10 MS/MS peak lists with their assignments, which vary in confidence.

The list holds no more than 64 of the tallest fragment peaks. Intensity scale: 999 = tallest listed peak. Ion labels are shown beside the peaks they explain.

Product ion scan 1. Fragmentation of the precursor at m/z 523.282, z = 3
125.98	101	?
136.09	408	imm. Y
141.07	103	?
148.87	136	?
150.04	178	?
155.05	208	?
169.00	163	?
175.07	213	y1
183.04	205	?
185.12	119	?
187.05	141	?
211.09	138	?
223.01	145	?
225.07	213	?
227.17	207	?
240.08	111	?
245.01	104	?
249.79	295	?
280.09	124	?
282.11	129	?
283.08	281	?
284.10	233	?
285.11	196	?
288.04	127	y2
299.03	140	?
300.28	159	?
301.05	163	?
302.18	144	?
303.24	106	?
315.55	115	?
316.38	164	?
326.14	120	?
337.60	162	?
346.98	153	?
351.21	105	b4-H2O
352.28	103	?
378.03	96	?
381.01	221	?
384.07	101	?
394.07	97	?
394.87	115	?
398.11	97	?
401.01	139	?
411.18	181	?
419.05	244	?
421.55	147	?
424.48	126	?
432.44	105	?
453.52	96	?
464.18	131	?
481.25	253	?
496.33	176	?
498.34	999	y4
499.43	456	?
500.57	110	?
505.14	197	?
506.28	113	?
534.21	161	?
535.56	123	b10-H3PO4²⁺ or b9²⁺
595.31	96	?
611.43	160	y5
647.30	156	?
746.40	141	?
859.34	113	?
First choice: SLPAFPT[Phospho]YLPLIR
Conf.: 0.45
Alternative assignments: S[Phospho]LPAFPTYLPLIR [0.40]; other [0.15]
Too few site-determining ions to place the modification firmly.
Source protein: Lysosomal-trafficking regulator (Lyst, P97412)

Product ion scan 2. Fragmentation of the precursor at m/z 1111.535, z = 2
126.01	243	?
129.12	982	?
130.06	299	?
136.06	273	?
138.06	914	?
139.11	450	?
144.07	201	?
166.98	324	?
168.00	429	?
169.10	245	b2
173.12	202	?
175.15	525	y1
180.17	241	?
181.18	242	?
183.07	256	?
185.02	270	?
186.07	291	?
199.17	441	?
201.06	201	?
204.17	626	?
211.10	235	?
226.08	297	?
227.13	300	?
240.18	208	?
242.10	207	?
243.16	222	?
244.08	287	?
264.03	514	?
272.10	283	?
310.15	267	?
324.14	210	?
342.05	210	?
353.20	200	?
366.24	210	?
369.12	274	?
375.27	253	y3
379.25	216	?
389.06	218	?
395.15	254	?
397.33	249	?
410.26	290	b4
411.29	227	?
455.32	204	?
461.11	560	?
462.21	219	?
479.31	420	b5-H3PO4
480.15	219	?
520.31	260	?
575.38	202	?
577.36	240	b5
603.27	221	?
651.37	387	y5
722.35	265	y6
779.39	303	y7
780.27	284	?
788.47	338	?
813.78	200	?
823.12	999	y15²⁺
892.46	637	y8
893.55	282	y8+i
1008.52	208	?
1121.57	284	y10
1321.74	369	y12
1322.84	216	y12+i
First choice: [Gln->pyro-Glu]-QGLKS[Phospho]PPESLNDLGAFESLR as its M+1 isotope
Conf.: 0.98
Molecular formula: C94H150N25O35P | Calculated mass: 2220.0464 Da | Source protein: Syndetin (Vps50, Q8CI71)

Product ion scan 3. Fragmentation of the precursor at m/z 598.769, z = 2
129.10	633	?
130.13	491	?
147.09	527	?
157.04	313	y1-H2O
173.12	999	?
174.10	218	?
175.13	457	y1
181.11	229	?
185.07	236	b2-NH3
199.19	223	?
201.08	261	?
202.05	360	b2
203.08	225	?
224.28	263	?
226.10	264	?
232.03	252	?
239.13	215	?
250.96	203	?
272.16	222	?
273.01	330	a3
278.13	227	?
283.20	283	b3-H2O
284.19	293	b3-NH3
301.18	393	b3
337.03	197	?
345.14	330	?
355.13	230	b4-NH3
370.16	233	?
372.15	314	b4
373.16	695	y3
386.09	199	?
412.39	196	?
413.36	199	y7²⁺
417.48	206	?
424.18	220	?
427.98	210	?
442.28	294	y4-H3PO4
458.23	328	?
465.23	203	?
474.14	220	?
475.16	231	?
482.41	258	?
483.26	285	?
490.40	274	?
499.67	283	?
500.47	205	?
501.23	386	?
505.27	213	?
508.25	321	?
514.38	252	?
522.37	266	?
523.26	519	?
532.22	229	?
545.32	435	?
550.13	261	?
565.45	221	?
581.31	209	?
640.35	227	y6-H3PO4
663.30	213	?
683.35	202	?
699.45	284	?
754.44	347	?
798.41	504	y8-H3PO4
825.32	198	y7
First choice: NSVASPTS[Phospho]PTR
Conf.: 0.85
Alternative assignments: NSVAS[Phospho]PTSPTR [0.10]
Too few site-determining ions to place the modification firmly.
Molecular formula: C45H78N15O21P | Calculated mass: 1195.5234 Da | Source protein: Coiled-coil domain-containing protein 120 (Ccdc120, A2AEV7)

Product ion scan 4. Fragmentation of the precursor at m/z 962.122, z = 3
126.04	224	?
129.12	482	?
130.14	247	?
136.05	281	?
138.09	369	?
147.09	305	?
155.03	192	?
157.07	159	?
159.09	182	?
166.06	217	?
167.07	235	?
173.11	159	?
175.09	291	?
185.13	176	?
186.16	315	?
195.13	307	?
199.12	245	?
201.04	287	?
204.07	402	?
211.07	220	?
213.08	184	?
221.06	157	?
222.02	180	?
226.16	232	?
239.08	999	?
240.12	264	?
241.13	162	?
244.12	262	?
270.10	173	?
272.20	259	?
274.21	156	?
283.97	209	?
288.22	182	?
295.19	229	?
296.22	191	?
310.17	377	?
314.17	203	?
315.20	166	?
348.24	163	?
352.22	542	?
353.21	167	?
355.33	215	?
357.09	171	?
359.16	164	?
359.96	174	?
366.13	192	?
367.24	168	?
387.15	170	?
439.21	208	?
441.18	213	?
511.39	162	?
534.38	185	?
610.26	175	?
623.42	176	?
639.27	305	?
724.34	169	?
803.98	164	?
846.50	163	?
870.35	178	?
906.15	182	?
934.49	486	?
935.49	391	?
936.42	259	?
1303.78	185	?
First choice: no confident match

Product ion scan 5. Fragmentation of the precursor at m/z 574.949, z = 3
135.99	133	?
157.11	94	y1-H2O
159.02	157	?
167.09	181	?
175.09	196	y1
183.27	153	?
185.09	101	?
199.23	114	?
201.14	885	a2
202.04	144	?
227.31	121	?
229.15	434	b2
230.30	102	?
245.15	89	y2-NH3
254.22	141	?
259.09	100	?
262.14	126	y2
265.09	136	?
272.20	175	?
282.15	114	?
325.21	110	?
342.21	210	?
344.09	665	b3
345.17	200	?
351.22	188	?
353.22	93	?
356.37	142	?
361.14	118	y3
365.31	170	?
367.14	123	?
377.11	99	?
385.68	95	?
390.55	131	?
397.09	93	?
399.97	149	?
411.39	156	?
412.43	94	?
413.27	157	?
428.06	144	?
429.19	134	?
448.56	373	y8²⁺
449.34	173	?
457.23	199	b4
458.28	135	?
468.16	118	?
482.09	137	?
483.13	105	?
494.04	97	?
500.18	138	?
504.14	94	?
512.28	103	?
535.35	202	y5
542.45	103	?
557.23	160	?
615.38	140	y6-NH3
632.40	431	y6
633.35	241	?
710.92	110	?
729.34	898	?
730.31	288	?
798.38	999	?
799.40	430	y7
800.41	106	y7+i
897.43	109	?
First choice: DLDLLASVPS[Phospho]PSSVSR
Conf.: 0.95
Molecular formula: C70H120N19O29P | Calculated mass: 1721.8237 Da | Source protein: Stromal membrane-associated protein 2 (Smap2, Q7TN29)

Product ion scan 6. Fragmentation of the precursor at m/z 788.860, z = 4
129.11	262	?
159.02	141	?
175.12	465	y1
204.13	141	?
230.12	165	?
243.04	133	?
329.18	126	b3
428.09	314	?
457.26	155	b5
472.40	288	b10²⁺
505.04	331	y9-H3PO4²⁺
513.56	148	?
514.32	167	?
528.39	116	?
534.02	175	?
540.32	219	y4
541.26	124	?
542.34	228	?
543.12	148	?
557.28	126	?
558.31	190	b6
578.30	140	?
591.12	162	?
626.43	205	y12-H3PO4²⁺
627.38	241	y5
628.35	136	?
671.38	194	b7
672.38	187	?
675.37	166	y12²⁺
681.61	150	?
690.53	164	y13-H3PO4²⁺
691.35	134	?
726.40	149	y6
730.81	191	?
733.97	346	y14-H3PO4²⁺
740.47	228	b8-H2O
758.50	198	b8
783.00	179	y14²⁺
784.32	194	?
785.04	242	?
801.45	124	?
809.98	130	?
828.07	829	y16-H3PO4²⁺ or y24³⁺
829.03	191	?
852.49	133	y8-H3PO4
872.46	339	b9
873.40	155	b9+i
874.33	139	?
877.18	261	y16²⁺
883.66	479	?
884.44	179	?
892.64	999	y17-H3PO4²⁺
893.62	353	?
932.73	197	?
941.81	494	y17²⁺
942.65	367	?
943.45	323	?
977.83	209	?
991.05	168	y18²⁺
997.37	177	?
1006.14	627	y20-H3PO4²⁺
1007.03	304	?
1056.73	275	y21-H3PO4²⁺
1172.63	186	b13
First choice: KAEGATLSNATGAVESTSQAGDRGS[Phospho]VSSYDR
Conf.: 0.95
Molecular formula: C123H203N40O55P | Calculated mass: 3151.4055 Da | Source protein: Protein kinase C and casein kinase substrate in neurons protein 1 (Pacsin1, Q61644)

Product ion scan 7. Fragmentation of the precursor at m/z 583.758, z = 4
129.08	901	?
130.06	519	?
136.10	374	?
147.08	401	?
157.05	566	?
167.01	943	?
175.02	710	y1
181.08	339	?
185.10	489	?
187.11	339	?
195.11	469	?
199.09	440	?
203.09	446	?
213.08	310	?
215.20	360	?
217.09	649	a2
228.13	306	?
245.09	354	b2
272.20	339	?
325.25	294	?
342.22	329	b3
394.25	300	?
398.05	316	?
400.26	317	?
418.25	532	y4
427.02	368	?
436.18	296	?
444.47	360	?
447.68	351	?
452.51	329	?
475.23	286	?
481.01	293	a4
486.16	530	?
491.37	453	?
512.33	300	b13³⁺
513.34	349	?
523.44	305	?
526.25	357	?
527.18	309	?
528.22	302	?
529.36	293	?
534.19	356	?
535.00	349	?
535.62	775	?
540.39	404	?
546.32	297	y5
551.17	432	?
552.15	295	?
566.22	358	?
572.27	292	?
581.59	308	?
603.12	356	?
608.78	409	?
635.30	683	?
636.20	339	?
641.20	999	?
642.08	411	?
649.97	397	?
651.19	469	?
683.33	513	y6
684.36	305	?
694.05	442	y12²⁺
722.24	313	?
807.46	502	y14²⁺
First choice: DEPS[Phospho]PLNLSHHNLDHQGEGR
Conf.: 0.95
Molecular formula: C93H143N32O37P | Calculated mass: 2331.0030 Da | Source protein: Ataxin-1-like (Atxn1l, P0C7T6)

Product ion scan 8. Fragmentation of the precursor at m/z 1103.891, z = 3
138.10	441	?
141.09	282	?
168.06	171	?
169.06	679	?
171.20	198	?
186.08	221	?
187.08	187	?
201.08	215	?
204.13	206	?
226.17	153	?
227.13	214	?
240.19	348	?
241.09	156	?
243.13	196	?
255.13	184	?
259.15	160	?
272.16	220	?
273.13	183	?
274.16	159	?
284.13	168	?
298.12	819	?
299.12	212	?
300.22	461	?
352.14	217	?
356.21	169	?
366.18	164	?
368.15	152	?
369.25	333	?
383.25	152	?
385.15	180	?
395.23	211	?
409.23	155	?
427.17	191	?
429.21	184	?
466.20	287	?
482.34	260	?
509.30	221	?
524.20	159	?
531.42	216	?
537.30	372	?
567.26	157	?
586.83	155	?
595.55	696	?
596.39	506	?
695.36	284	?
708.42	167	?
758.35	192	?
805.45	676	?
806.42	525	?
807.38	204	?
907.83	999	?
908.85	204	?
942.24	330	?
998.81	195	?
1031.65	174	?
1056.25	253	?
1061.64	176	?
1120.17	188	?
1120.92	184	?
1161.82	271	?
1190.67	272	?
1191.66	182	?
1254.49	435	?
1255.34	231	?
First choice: none found

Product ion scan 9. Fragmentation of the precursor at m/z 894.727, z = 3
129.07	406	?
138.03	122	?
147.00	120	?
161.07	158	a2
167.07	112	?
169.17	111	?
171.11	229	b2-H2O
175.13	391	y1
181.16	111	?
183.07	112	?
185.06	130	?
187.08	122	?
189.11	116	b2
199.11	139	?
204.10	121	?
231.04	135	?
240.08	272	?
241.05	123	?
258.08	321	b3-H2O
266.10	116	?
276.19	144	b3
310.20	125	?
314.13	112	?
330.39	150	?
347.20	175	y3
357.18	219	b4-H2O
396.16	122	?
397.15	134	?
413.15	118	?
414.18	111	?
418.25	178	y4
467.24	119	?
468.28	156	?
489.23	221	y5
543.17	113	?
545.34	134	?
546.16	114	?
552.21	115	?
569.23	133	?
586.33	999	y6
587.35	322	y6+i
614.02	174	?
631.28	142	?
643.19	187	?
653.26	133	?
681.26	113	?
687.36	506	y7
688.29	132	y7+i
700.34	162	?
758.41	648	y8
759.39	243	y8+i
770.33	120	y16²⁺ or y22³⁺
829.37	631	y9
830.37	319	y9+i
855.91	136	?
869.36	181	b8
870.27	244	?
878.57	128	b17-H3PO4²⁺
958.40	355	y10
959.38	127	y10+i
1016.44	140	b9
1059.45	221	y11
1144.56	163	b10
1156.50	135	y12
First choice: TSSVVEEHFQGSAS[Phospho]PTEAATPAAGDR
Conf.: 0.85
Alternative assignments: TSSVVEEHFQGS[Phospho]ASPTEAATPAAGDR [0.15]
Too few site-determining ions to place the modification firmly.
Molecular formula: C108H169N32O46P | Calculated mass: 2681.1606 Da | Source protein: Zinc finger ZZ-type and EF-hand domain-containing protein 1 (Zzef1, Q5SSH7)

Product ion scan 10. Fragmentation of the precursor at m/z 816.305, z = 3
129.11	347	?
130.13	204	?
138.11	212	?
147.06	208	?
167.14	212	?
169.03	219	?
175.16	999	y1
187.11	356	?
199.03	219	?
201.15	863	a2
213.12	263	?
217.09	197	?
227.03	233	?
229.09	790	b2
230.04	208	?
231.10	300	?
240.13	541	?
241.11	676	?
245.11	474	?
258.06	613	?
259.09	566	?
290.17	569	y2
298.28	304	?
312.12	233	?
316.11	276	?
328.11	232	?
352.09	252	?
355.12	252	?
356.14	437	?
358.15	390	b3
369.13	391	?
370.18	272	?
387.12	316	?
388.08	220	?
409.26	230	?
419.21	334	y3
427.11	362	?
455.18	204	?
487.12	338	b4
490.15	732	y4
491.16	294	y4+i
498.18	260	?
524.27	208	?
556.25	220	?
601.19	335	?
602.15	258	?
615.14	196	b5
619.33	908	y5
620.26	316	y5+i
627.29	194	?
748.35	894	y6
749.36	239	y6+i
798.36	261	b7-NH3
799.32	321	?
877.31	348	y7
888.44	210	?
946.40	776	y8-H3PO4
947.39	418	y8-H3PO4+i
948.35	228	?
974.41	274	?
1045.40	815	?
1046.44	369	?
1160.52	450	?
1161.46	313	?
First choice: VEEEQEADEEDVS[Phospho]EEEAEDR as its M+1 isotope
Conf.: 0.99
Molecular formula: C92H141N24O52P | Calculated mass: 2444.8864 Da | Source protein: Thioredoxin-related transmembrane protein 1 (Tmx1, Q8VBT0)

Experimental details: Origin (species): Mus musculus. Acquisition was done on Orbitrap Fusion Lumos. Fragments were measured at unit resolution, so match them within 0.5 m/z.